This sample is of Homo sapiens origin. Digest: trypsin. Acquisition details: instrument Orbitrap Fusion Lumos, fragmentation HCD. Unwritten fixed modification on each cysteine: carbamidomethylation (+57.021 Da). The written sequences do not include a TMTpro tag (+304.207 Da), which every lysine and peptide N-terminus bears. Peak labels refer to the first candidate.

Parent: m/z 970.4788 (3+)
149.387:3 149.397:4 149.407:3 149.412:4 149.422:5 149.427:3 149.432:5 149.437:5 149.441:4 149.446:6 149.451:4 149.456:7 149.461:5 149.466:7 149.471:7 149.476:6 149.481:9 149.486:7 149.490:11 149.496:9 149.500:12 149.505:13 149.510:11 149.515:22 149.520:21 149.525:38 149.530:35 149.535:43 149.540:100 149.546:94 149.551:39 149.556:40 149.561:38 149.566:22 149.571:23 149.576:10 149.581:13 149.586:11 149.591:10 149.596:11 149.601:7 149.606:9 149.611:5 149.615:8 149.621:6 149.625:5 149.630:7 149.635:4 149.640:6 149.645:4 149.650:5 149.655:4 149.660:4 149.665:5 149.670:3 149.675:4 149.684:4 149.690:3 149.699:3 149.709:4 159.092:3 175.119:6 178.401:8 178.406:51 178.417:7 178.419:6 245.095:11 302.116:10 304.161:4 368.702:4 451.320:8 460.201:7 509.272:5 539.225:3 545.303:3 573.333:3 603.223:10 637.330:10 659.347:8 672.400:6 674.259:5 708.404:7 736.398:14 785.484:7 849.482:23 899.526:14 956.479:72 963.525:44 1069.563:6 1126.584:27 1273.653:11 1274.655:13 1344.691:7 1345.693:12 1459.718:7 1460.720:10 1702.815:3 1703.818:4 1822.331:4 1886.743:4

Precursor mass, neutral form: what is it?
Neutral mass: 2908.415 Da; formula: (m/z − 1.00728) × 3.

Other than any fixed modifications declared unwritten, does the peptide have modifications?
Reportable modification: yes; oxidation on M2 and oxidation on M8.

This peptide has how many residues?
Residue count: 24.

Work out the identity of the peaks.
- y1 +R, 175.119
- y2 +E, 304.161
- y5 +AAV, 545.303
- y6 +N, 659.347
- y9 +PAE, 956.479
- y10 +L, 1069.563
- y11 +G, 1126.584
- y12 +F, 1273.653
- y13 +A, 1344.691
- y14 +D, 1459.718
- y16 +GW, 1702.815
- b2 +GM[Oxidation], 509.272
- b3 +Q, 637.330
- b4 +V, 736.398
- b5 +I, 849.482
- b6 +N, 963.525
- b3-64, 573.333
- b4-64, 672.400
- b5-64, 785.484
- b6-64, 899.526
- a4, 708.404
- imm. W, 159.092
- y12 13C, 1274.655
- y13 13C, 1345.693
- y14 13C, 1460.720
- y16 13C, 1703.818

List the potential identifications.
{"GM[Oxidation]QVINPM[Oxidation]GWDAFGLPAENAAVER": "high, 99%"}

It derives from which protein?
Leucine--tRNA ligase, mitochondrial (LARS2, Q15031), residues 119 to 142.

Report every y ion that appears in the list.
y1, y2, y5, y6, y9, y10, y11, y12, y13, y14 and y16.

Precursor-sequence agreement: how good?
Calc. m/z 970.4797, error -0.9 ppm.